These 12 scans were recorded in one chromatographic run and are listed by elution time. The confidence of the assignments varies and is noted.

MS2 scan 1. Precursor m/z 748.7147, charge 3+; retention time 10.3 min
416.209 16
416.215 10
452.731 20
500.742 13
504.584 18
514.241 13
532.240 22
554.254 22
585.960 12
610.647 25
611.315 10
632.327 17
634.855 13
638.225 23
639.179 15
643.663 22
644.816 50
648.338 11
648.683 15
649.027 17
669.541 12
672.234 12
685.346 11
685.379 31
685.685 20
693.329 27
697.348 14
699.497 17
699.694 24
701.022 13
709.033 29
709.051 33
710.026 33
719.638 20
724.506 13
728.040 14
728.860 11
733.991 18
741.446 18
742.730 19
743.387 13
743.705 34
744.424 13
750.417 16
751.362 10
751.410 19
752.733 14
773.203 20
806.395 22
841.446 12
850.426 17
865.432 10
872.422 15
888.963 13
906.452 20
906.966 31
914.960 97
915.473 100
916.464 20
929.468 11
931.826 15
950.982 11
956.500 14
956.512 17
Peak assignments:
416.215  y(4)
744.424  y(7)
956.500  y(9)
634.855  y(12)++
532.240  b(10)++
644.816  b(12)++
865.432  b(16)++
914.960  b(17)++
841.446  y(8)-H2O
906.452  b(17)-NH3++
First choice: (ac)-MESRGKSASSPKPDTKVPQAT
Confidence: 90%
Elemental formula: C93H158N28O34S
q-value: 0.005

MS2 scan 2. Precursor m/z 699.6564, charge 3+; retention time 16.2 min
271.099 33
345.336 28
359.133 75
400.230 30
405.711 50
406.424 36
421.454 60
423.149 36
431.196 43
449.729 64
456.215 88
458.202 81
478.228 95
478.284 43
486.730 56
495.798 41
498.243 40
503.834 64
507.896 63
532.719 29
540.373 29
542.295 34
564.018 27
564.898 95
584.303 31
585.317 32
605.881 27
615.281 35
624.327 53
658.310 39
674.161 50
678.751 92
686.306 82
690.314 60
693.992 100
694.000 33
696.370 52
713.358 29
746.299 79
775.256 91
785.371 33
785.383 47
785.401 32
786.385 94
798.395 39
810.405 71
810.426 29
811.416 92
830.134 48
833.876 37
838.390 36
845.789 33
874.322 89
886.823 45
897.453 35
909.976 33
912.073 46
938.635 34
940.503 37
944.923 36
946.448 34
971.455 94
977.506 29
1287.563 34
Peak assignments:
400.230  y(3)
713.358  y(6)
810.405  y(7)
405.711  y(7)++
897.453  y(8)
615.281  b(5)
686.306  b(6)
785.383  b(7)
971.455  b(8)
1287.563  b(12)
693.992  prec-NH3+++
First choice: RAEEEAVWGDGSPEPSPRE-(amid)
Confidence: 90%
Elemental formula: C88H133N27O33
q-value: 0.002

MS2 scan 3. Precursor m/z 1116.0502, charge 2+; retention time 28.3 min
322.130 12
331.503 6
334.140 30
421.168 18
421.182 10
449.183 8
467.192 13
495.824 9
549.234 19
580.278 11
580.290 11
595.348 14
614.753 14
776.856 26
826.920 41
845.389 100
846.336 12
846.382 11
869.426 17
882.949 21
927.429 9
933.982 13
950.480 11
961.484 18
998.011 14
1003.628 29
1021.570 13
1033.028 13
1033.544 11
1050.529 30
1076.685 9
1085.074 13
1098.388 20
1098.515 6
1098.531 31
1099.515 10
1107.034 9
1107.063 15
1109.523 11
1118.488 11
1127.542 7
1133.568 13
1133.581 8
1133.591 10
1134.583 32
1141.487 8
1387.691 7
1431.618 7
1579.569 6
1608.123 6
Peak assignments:
334.140  y(3)
421.168  y(4)
549.234  y(5)
845.389  y(8)
1098.531  y(11)
882.949  y(17)++
467.192  b(4)
580.278  b(5)
961.484  b(8)
1133.581  b(10)
998.011  b(19)++
927.429  y(9)-NH3
449.183  b(4)-H2O
1033.028  b(20)-NH3++
1107.034  prec-H2O++
First choice: AMYTLPRQATPGVPAQQSPSM
Confidence: 90%
Elemental formula: C96H155N27O30S2
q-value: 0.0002

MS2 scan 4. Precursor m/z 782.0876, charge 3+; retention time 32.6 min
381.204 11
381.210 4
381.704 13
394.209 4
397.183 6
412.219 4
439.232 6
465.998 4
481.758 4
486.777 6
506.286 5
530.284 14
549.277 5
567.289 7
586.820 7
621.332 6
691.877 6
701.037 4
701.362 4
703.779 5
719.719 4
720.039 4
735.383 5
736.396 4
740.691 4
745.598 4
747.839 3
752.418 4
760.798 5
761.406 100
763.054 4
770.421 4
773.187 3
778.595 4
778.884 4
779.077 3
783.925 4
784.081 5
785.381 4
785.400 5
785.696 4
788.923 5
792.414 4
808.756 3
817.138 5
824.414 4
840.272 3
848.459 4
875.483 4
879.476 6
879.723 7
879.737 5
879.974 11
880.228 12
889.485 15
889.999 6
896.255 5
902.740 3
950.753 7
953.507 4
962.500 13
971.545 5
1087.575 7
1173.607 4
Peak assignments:
506.286  y(4)
761.406  y(7)
381.204  y(7)++
971.545  y(9)
586.820  y(11)++
691.877  y(13)++
889.485  y(17)++
953.507  y(18)++
1087.575  y(22)++
439.232  b(6)
567.289  b(7)
735.383  b(9)
848.459  b(10)
962.500  b(11)
549.277  b(7)-H2O
412.219  internal-NPLS
First choice: GLGPGGQPALNPLSNPIPGTPHPR
Confidence: 90%
Elemental formula: C104H166N32O30
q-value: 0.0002

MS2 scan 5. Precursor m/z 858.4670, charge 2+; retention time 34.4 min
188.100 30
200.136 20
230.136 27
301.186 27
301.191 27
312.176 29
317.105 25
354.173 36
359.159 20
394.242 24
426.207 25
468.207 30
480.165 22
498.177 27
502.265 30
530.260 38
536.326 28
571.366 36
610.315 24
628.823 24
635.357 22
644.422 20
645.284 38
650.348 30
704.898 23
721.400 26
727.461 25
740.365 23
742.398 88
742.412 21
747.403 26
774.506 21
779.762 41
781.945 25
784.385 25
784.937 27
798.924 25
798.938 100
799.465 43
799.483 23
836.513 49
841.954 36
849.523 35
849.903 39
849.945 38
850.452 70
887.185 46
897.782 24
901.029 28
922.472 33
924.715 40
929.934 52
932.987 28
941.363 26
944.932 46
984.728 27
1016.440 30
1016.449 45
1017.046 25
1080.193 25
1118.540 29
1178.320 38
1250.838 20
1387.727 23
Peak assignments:
644.422  y(6)
536.326  y(10)++
1387.727  y(13)
530.260  b(5)
645.284  b(6)
650.348  b(12)++
742.398  b(14)++
798.938  b(15)++
742.412  y(14)-NH3++
426.207  b(4)-NH3
740.365  b(7)-H2O
188.100  a(2)
301.186  a(3)
502.265  a(5)
849.945  prec-NH3++
850.452  prec-NH3++ M+1
First choice: NTLNSDLADKARALLT
Confidence: 90%
Elemental formula: C72H126N22O26
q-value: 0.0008

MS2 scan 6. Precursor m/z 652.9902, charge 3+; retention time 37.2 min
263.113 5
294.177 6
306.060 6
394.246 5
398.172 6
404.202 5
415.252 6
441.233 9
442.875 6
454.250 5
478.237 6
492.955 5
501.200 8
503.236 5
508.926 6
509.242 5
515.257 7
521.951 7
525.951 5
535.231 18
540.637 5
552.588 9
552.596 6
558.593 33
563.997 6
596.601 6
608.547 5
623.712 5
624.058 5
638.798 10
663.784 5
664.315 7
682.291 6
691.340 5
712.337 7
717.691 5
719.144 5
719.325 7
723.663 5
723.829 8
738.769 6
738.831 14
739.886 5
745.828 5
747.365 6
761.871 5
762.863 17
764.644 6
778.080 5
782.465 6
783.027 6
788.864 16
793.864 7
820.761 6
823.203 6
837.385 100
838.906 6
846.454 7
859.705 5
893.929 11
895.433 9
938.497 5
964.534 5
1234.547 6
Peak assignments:
398.172  y(3)
535.231  y(4)
691.340  y(5)
788.864  y(12)++
837.385  y(13)++
558.593  y(13)+++
893.929  y(14)++
895.433  b(15)-H2O++
441.233  internal-PTIE
719.325  internal-PTIEYD
First choice: AVIPTIEYDYTRHFTM
Confidence: 90%
Elemental formula: C90H133N21O26S
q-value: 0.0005

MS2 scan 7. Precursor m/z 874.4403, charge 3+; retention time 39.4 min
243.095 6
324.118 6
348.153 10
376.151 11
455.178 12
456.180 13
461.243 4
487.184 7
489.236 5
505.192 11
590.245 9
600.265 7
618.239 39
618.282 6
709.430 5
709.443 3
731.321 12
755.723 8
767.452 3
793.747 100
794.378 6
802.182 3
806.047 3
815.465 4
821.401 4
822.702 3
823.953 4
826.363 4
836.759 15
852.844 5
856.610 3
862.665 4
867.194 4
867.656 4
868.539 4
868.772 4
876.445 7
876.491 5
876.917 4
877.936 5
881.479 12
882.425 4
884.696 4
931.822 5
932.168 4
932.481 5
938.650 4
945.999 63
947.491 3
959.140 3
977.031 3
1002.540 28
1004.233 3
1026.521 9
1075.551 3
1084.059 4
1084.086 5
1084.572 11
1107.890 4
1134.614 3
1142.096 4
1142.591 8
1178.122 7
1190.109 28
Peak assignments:
709.430  y(12)++
823.953  y(14)++
881.479  y(15)++
945.999  y(16)++
1002.540  y(17)++
1084.086  y(18)++
1190.109  y(20)++
793.747  y(20)+++
836.759  y(21)+++
243.095  b(2)
455.178  b(4)
618.239  b(5)
731.321  b(6)
1075.551  y(18)-NH3++
590.245  a(5)
868.772  prec-NH3+++
376.151  internal-PDY
489.236  internal-PDYI
505.192  internal-EPDY
First choice: (ac)-AEPDYIEDDNPELIRPQKLINP
Confidence: 90%
Elemental formula: C116H181N29O40
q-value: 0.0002

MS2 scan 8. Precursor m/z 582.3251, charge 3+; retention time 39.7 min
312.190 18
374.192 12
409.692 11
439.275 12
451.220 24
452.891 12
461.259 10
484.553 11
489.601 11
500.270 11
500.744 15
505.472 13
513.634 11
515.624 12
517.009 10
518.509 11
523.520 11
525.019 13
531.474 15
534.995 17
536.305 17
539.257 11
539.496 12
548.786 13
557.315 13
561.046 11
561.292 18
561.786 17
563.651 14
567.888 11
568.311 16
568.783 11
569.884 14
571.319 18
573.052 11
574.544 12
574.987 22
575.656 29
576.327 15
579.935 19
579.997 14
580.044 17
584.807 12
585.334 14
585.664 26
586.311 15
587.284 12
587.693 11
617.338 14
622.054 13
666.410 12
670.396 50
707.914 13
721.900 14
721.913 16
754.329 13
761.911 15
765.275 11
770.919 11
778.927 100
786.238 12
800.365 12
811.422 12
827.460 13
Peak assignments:
827.460  y(8)
670.396  b(5)
721.900  b(12)++
778.927  b(13)++
576.327  prec-H2O+++
First choice: KIIEWFTAKDPINLG
Confidence: 90%
Elemental formula: C83H129N19O22
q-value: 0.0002

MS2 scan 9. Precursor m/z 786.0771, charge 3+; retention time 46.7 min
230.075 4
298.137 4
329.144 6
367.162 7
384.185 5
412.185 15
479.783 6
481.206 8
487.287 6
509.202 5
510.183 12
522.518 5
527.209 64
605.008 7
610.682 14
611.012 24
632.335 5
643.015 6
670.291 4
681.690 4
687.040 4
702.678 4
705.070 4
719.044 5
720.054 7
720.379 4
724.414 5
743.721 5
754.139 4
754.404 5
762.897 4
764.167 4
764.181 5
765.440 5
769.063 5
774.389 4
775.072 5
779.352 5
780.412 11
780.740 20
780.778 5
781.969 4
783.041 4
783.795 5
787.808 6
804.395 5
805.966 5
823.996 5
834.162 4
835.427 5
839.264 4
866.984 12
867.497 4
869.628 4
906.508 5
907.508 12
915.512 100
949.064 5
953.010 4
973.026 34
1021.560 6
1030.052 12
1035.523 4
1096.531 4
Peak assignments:
487.287  y(8)++
866.984  y(15)++
915.512  y(16)++
973.026  y(17)++
1030.052  y(18)++
720.054  y(19)+++
298.137  b(3)
412.185  b(4)
527.209  b(5)
906.508  y(16)-H2O++
509.202  b(5)-H2O
510.183  b(5)-NH3
384.185  a(4)
230.075  internal-ND
329.144  internal-VND
First choice: (pyro)-QSVNDPSNMSLVKETVDRLLK
Confidence: 90%
Elemental formula: C100H170N28O35S
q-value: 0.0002

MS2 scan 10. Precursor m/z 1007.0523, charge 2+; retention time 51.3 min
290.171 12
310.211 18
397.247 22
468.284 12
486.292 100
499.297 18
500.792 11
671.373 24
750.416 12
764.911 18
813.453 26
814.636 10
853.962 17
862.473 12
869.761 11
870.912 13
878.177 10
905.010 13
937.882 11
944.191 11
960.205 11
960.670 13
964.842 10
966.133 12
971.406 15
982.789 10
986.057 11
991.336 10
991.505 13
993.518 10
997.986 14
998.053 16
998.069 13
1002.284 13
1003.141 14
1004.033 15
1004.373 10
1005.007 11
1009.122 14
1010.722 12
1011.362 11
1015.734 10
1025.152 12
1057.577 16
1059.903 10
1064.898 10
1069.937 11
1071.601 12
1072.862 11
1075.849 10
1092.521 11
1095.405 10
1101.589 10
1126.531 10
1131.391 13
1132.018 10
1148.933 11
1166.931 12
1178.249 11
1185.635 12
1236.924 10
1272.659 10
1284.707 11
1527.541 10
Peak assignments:
290.171  y(3)
486.292  y(5)
499.297  b(4)
813.453  b(7)
1057.577  b(9)
1284.707  b(11)
671.373  b(12)++
862.473  b(15)++
468.284  y(5)-H2O
853.962  b(15)-NH3++
998.053  prec-H2O++
310.211  internal-PVI
397.247  internal-PVIS
First choice: RQTIQVSLMLNGWPVISA
Confidence: 90%
Elemental formula: C90H149N25O25S
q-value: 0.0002

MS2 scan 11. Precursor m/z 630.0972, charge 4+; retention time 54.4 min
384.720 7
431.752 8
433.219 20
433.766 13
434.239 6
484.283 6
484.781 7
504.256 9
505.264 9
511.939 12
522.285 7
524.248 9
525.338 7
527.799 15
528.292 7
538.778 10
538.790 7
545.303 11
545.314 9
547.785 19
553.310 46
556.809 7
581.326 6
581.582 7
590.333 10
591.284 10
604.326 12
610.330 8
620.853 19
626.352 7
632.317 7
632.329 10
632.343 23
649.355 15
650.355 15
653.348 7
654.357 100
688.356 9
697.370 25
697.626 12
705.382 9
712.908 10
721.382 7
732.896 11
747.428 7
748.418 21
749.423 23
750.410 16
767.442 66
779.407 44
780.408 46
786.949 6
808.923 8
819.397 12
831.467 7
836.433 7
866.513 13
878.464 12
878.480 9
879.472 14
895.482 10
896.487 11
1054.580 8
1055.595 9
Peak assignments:
553.310  y(4)
654.357  y(5)
767.442  y(6)
866.513  y(7)
484.283  y(8)++
527.799  y(9)++
590.333  b(11)++
750.410  y(6)-NH3
581.326  b(11)-H2O++
484.781  y(8)++ M+1
First choice: PAVHASLDKFLANVSTVLTSKYR
Confidence: 90%
Elemental formula: C114H185N31O33
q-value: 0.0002

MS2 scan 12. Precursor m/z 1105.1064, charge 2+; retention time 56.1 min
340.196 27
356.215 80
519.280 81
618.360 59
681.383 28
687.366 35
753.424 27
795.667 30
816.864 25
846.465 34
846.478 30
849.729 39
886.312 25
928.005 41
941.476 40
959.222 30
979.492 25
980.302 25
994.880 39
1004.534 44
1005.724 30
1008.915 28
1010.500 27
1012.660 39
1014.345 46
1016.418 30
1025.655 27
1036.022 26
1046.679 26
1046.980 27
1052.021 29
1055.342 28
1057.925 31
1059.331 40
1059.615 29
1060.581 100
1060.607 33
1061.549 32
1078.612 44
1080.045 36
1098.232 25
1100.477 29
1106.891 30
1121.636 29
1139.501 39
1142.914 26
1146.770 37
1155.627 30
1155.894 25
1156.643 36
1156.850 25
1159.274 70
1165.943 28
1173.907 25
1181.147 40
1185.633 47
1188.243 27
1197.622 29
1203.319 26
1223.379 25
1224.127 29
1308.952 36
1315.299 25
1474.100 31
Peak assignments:
356.215  b(3)
519.280  b(4)
618.360  b(5)
1060.581  b(19)++
1156.643  y(11)-NH3
687.366  b(6)-H2O
First choice: (ac)-SILYVSPHPDAFPSLRALIA
Confidence: 60%

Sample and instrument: Organism(s): Mus musculus. Sample conditions: material: cerebellum; extract: endogenous peptide extract. The analysis was done without digesting the sample with a protease. Acquisition instrument: timsTOF HT.